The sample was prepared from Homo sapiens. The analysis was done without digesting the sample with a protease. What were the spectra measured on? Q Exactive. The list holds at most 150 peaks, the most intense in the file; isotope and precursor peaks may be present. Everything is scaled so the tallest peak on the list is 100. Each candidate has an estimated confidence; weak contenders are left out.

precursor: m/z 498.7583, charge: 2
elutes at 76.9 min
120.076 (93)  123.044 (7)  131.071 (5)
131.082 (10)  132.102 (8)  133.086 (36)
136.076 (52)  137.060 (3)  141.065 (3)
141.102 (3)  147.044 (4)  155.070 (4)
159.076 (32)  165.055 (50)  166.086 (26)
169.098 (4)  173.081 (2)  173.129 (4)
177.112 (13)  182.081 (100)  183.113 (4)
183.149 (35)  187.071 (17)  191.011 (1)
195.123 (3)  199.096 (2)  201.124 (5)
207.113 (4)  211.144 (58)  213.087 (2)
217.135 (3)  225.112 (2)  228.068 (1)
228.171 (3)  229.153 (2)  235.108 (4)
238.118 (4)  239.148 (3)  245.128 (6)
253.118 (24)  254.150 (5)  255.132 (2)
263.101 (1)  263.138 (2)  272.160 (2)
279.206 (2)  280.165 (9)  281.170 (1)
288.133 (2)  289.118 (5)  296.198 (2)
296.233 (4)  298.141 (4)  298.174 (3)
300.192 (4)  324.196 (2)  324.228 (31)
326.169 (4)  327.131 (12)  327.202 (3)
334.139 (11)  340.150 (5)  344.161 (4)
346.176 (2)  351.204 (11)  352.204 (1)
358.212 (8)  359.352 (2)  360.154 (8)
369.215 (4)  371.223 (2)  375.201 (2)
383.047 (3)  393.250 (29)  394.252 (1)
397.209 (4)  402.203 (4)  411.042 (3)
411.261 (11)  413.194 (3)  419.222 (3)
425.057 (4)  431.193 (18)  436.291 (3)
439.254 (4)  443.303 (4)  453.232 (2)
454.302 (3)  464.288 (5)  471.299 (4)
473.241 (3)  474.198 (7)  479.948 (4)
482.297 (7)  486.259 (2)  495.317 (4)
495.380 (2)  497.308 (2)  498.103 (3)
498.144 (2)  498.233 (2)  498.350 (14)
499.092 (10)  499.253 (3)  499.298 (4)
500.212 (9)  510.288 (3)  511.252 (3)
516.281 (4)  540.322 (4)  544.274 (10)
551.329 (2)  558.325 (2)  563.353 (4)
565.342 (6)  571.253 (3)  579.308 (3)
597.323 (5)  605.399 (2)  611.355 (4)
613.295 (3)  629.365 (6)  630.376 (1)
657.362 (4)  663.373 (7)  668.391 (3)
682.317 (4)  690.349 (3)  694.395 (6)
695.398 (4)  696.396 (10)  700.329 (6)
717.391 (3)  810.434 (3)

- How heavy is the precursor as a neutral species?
  Taking the proton mass 1.00728 off the m/z and then multiplying by 2 gives 995.502 Da.

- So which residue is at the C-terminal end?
  Tyrosine, written Y.

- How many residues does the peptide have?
  Residues: 9.

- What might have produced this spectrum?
  DAFPLLSAY
Est. probability: 99%

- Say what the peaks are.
  136.076 = Imm-Y | 159.076 = a2+ | 182.081 = y1+ | 187.071 = b2+ | 235.108 = y2-H2O+ | 253.118 = y2+ | 254.150 = internal LSA-H2O | 272.160 = internal LSA | 324.228 = internal PLL | 334.139 = b3+ | 340.150 = y3+ | 358.212 = internal FPL | 411.261 = internal PLLS | 431.193 = b4+ | 453.232 = y4+ | 471.299 = internal FPLL | 482.297 = internal PLLSA | 516.281 = a5+ | 544.274 = b5+ | 629.365 = a6+ | 657.362 = b6+ | 663.373 = y6+ | 810.434 = y7+

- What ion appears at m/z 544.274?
  The peak at m/z 544.274 comes from b5+, that is, the first 5 residues (DAFPL), charge 1+.

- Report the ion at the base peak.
  That's y1+ at m/z 182.081, in other words the last residue (Y), charge 1+.